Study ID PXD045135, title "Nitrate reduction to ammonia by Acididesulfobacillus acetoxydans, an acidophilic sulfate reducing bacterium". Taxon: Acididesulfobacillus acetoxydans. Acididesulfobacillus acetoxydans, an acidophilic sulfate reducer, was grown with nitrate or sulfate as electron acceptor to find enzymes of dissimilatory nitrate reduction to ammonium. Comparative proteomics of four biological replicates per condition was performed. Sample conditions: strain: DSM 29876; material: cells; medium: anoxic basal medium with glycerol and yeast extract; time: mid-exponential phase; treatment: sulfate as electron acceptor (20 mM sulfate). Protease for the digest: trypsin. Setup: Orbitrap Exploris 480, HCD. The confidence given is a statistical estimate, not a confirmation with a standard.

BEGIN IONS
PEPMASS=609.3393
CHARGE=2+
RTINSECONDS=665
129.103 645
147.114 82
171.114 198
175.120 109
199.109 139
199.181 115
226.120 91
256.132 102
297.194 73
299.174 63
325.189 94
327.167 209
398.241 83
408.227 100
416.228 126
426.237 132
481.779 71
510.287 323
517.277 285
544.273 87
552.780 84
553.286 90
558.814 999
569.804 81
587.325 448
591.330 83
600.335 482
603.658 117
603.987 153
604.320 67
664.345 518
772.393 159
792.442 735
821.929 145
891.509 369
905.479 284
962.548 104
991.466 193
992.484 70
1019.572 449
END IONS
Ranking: {"TPGAVKFTGPSR": "almost certain"}
Modifications: none
Calculated mass: 1216.6564 Da
Explained intensity: 66%
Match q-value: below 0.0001
Measured neutral mass: 1216.664 Da
Residues whose order the peaks leave open: G9-S11
Explained peaks:
175.120: y1
416.228: y4
517.277: y5
664.345: y6
792.442: y7
891.509: y8
962.548: y9
481.779: y9²⁺
1019.572: y10
510.287: y10²⁺
558.814: y11²⁺
199.109: b2
256.132: b3
327.167: b4
426.237: b5
408.227: b5-H2O
171.114: a2
299.174: a4
398.241: a5
600.335: precursor-H2O²⁺
226.120: int. PGA
325.189: int. PGAV